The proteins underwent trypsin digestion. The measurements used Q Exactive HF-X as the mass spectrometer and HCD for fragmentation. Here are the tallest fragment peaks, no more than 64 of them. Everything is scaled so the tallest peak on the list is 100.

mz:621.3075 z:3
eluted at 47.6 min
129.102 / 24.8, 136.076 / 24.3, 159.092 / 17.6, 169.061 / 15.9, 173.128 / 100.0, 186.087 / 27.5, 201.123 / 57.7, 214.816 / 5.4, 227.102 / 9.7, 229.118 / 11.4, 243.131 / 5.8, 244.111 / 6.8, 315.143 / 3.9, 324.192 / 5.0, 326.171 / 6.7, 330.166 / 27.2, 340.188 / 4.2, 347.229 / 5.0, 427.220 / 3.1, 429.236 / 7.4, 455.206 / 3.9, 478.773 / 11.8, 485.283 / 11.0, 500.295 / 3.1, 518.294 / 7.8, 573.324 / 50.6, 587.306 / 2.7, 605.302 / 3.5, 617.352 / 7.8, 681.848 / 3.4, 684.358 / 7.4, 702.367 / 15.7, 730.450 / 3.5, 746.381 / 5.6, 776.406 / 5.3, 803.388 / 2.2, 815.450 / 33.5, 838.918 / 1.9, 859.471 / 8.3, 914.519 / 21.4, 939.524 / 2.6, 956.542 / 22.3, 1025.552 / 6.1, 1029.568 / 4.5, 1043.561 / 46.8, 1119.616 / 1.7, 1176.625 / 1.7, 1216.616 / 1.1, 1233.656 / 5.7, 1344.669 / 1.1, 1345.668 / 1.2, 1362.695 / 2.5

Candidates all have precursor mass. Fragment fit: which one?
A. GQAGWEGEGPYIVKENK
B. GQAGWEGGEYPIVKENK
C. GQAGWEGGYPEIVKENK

Answer: C, GQAGWEGGYPEIVKENK.

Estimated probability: 99%
Peak labels: 129.102 -> y(1)-H2O | 136.076 -> imm Y | 159.092 -> imm W | 169.061 -> b(2)-NH3 | 186.087 -> b(2) | 315.143 -> int. AGW | 340.188 -> int. PEI | 478.773 -> y(8)(2+) | 518.294 -> y(4) | 617.352 -> y(5) | 681.848 -> y(12)(2+) | 730.450 -> y(6) | 803.388 -> y(14)(2+) | 838.918 -> y(15)(2+) | 939.524 -> y(8)-NH3 | 956.542 -> y(8) | 1119.616 -> y(9) | 1176.625 -> y(10) | 1216.616 -> y(11)-NH3 | 1233.656 -> y(11) | 1344.669 -> y(12)-H2O | 1345.668 -> y(12)-NH3 | 1362.695 -> y(12)